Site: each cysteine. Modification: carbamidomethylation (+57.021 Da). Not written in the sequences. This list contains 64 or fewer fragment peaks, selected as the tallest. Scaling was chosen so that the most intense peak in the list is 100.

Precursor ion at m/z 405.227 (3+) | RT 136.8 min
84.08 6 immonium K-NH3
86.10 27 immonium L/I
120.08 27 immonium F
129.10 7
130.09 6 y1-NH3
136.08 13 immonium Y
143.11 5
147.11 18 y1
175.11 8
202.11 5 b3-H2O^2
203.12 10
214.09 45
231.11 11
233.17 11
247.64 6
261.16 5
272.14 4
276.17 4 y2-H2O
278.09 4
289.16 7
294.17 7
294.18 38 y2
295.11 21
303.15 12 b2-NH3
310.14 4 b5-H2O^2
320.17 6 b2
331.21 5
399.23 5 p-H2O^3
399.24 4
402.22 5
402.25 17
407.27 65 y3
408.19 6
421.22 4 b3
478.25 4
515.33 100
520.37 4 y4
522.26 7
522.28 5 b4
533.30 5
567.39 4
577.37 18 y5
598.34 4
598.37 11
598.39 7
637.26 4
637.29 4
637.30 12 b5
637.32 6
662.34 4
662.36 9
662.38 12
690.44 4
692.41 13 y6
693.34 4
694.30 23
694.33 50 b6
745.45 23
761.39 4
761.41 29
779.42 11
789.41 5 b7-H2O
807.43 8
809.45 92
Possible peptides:
- YRTTDGILFK [very high]
Mods: none
Calculated mass: 1212.6503 Da
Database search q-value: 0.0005
Residues the ladder does not order: Y1-R2

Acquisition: The origin of the sample is Xenopus laevis. NanoLC-MS/MS with miniaturized spray columns on Orbitrap Fusion Lumos, TripleTOF 5600 or Q Exactive. enzyme=trypsin.